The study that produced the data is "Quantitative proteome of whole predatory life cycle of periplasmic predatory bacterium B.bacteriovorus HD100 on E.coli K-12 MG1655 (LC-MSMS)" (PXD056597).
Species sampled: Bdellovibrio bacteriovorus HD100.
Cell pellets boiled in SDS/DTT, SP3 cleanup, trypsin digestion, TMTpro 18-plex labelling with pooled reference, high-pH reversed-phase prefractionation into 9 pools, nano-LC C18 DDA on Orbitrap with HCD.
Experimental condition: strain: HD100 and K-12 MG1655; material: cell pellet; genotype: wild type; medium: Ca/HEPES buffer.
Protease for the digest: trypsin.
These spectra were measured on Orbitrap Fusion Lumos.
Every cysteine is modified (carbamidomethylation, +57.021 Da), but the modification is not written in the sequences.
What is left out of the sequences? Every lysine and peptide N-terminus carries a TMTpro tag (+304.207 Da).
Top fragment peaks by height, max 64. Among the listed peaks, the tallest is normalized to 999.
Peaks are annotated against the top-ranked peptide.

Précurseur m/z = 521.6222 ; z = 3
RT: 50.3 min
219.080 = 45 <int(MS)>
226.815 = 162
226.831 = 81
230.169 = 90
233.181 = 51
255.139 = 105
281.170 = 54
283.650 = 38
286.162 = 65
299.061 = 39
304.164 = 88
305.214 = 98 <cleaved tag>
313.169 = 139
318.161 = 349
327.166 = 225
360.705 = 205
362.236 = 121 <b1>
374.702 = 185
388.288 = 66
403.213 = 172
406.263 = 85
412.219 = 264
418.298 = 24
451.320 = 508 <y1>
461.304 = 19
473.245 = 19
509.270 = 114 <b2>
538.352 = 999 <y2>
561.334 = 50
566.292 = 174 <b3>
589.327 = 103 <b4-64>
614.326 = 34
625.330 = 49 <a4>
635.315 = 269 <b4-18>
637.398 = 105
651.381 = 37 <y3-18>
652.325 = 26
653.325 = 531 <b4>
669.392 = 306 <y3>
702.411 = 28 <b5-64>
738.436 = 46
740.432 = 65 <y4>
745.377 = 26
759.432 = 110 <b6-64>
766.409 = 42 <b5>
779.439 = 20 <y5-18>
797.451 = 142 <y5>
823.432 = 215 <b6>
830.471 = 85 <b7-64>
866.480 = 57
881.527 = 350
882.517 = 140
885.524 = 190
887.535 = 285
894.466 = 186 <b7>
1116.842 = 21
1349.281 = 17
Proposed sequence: GM(ox)GSLGAMSK
Probability: 99%
Modifications: oxidation on M2
Molecular formula: C53[13C]14H117N13[15N]4O20S2
Calculated mass: 1561.8453 Da
Precursor error: -0.4 ppm
Matched intensity: 52%
Protein match: Inosine-5'-monophosphate dehydrogenase (guaB, Q6MLD1)
Protein positions: 385-394
Taxon: Bdellovibrio bacteriovorus
Residues whose order the peaks leave open: none